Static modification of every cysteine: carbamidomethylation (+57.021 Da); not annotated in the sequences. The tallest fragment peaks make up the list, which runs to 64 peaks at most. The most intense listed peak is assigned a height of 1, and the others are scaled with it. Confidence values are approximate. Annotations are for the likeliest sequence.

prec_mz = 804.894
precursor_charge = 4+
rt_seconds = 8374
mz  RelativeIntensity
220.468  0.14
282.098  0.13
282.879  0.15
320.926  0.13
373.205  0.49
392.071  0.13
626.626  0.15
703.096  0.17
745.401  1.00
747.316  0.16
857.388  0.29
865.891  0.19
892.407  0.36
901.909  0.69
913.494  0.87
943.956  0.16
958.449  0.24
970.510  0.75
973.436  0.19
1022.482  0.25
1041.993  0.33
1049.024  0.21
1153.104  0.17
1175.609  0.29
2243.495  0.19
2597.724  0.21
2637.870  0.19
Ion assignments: 373.205 (y_6(2+)) | 745.401 (y_6) | 865.891 (b_15(2+)) | 892.407 (b_16-18(2+)) | 913.494 (y_8) | 970.510 (y_9) | 973.436 (b_8)
Peptide: LTGDREWDHTVGFDTALQGFGPAPLCSLR (prob. 0.60); else none of these (prob. 0.40)
Measured neutral mass: 3215.547 Da

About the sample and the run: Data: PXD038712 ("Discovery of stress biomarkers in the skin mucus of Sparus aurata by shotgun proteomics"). This one is from Sparus aurata. Conditions of this sample: material: skin mucus; treatment: hypoxia. The digestion used trypsin. Measured on Q Exactive.